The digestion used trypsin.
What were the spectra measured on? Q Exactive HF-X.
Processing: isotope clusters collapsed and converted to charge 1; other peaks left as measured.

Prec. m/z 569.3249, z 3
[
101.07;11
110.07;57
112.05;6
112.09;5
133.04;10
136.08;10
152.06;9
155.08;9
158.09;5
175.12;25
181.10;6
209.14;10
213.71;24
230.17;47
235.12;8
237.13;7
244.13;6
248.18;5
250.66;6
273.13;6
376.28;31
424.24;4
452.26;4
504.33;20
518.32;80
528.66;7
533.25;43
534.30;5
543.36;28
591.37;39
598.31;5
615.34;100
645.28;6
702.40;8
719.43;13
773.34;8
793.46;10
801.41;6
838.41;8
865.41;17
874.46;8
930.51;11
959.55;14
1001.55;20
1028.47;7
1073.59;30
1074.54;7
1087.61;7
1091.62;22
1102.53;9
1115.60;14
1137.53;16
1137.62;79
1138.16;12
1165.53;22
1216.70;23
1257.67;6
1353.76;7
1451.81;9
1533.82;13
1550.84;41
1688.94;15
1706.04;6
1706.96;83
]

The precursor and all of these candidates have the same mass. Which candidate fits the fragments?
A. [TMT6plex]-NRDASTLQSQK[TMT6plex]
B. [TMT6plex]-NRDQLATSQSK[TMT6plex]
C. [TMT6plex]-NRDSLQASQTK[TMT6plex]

A; [TMT6plex]-NRDASTLQSQK[TMT6plex]. Matching the b and y ions to the spectrum gives 9 for A, 6 for B and 4 for C.

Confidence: near certain
Peak assignments: immonium Q (101.07), immonium R-NH3 (112.09), cleaved tag (230.17), b2++ (250.66), y1 (376.28), y2 (504.33), y3 (591.37), b3-NH3 (598.31), b3 (615.34), y4-NH3 (702.40), y4 (719.43), b6 (874.46), a8 (1087.61), y8 (1091.62), b8 (1115.60)